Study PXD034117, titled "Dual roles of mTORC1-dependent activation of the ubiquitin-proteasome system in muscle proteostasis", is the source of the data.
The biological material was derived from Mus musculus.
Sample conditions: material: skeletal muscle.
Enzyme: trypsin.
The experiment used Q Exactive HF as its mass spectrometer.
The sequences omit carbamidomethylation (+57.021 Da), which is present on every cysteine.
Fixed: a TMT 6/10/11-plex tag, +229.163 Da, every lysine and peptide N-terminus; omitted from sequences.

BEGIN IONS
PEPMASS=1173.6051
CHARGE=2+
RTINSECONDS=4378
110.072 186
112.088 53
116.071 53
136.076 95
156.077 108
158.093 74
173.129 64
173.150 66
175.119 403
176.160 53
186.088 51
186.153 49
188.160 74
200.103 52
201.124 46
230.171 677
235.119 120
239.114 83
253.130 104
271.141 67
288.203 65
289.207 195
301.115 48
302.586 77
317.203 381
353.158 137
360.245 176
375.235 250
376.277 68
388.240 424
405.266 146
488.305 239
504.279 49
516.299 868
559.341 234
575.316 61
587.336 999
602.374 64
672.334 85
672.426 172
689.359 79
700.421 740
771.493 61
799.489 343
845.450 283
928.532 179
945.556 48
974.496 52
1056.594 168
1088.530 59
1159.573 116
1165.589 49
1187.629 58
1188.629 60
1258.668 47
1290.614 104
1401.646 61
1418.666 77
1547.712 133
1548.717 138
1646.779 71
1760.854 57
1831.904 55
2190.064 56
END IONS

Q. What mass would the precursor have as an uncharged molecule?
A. First m/z − 1.00728, then × 2: 2345.196 Da.

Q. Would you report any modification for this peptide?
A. None to report.

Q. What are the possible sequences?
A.
1. SAQALVEQMANEGVNAESIR (firm, 99%)

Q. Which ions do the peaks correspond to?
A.
587.336: b4
516.299: b3
700.421: b5
230.171: intact tag
388.240: b2
175.119: y1
317.203: b1
799.489: b6
845.450: y8
375.235: y3
488.305: a3
559.341: a4
289.207: a1
928.532: b7
360.245: a2
672.426: a5
1056.594: b8
1548.717: y14 isotope
1547.712: y14
1159.573: y11
1290.614: y12
672.334: y6-NH3
689.359: y6
1418.666: y13
158.093: y1-NH3
1646.779: y15
271.141: internal-AQA
288.203: y2
173.129: internal-SI-CO
771.493: a6
1401.646: y13-NH3
575.316: y5
1188.629: b9 isotope
1088.530: y10
1187.629: b9
112.088: imm(R-NH3)
974.496: y9
200.103: internal-AQ
186.088: internal-AN
504.279: y4
301.115: internal-NEG
1258.668: b10
201.124: internal-SI

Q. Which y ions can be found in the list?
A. y1, y2, y3, y4, y5, y6, y8, y9, y10, y11, y12, y13, y14 and y15.

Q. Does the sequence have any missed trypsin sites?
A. No, none.

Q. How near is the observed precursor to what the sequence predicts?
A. The error is +4.6 ppm, given a calculated m/z of 1173.5997.